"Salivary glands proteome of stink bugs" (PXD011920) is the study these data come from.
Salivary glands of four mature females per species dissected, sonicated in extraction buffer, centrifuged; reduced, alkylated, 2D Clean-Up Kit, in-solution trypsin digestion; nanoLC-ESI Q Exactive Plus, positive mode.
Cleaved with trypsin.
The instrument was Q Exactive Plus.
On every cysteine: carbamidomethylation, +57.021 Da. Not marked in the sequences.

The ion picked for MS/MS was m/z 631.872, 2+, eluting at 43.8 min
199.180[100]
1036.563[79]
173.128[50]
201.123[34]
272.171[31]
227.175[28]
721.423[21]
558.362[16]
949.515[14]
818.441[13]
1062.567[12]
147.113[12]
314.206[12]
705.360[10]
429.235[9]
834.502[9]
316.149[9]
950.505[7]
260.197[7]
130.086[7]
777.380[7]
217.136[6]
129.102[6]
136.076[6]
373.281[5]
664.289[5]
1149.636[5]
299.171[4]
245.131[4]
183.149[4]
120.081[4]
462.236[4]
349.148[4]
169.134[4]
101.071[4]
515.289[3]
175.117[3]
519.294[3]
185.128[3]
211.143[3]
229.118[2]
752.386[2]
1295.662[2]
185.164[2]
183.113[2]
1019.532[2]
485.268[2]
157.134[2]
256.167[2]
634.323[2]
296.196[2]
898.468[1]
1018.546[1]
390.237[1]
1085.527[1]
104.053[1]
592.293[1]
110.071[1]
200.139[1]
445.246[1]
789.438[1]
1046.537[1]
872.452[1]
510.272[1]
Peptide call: LISDLYGQLIK - 99%
Chemical formula: C59H99N13O17 | Calculated monoisotopic mass: 1261.7282 Da | Neutral mass: 1261.729 Da
Peak assignments:
imm(Q)	101.071
y1-H2O	129.102
y1-NH3	130.086
imm(Y)	136.076
y1	147.113
a2	199.180
b2	227.175
internal-DL	229.118
y2	260.197
b3-H2O	296.196
internal-GQL	299.171
b3	314.206
internal-ISD	316.149
internal-YGQ	349.148
y3	373.281
b4	429.235
internal-LYGQ	462.236
y9-NH3++	510.272
y5	558.362
y6	721.423
y7	834.502
b8-H2O	872.452
y9-H2O	1018.546
y9-NH3	1019.532
y9	1036.563
y10	1149.636
Probably mixed in: TVLMLADQMIK [z=2] - b2 201.123, b4 445.246, y4 519.294, y5 634.323, y6 705.360, y7 818.441, y9 1062.567